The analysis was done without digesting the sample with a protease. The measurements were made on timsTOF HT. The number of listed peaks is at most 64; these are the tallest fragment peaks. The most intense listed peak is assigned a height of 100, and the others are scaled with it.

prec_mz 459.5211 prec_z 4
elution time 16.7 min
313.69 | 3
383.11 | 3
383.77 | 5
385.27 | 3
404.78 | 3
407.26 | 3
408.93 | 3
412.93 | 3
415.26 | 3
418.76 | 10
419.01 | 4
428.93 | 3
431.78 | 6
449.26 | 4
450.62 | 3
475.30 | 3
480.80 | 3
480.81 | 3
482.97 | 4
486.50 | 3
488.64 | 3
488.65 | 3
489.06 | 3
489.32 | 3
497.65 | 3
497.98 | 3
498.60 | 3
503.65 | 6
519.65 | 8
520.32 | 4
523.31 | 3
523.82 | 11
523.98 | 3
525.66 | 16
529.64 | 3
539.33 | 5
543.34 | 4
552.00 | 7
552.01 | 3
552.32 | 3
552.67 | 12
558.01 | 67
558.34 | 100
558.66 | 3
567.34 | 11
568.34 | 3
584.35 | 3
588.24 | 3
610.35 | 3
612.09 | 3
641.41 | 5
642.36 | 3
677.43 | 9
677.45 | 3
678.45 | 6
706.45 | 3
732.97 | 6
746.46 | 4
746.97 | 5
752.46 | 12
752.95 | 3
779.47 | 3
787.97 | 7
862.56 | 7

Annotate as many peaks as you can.
y10-H2O^2 = 558.34 | y15^3 = 558.01 | y14^3 = 525.66 | y13^2 = 752.46 | y10^2 = 567.34 | y9^2 = 523.82 | y15^4 = 418.76 | y5 = 677.43 | y7 = 862.56 | y14^2 = 787.97 | b15^3 = 552.00 | y7^2 = 431.78 | PANKK internal = 539.33 | y15^4 M+1 = 419.01 | y14-NH3^2 = 779.47 | y8^2 = 475.30

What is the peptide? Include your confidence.
YPANKKSPSGKLRLLY (99%)